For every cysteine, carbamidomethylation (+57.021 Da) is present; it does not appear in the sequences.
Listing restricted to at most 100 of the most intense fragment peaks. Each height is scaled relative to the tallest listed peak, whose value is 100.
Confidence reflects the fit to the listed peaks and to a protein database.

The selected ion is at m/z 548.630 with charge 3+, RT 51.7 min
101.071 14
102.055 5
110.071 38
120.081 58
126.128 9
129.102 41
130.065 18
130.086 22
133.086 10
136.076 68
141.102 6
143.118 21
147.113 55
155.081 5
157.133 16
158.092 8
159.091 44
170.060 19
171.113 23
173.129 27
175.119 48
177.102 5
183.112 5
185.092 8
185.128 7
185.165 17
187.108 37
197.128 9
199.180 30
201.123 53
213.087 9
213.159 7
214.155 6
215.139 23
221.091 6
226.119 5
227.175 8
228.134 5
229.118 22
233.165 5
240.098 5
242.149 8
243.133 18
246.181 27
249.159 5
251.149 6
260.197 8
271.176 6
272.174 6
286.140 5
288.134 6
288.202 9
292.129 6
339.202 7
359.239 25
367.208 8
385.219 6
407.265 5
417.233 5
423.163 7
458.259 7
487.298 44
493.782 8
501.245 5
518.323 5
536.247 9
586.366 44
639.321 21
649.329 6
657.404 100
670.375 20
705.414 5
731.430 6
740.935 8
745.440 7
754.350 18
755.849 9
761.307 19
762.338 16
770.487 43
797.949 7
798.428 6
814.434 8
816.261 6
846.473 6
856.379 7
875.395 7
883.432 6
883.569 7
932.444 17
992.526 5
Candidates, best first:
1) WTTDEQLLAVQAIR | 99%
Elemental formula: C73H118N20O23; Share of listed intensity explained: 29%; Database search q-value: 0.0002; Organism: Homo sapiens; Precursor neutral mass: 1642.868 Da
Fragment annotation:
101.071	imm(Q)
102.055	imm(E)
158.092	y1-NH3+
159.091	imm(W)
175.119	y1+
271.176	y2-NH3+
288.134	b2+
288.202	y2+
359.239	y3+
487.298	y4+
586.366	y5+
657.404	y6+
761.307	b6+
770.487	y7+
856.379	b7-H2O+
883.569	y8+

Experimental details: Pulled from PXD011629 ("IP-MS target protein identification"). Monoclonal antibodies were used to immunoprecipitate their target proteins from cell culture extracts, maize or zebrafish tissue lysates. The specific bands, identified by comparison with a negative antibody control on SDS-PAGE and Western blot, were excised and analysed by LC-MS/MS to identify the antigen. Recorded for this sample: material: SDS-PAGE gel band of immunoprecipitate; treatment: immunoprecipitation with monoclonal antibody; extract: antibody pull-down, in-gel digest. Proteolysis: trypsin. Fragmentation technique: HCD.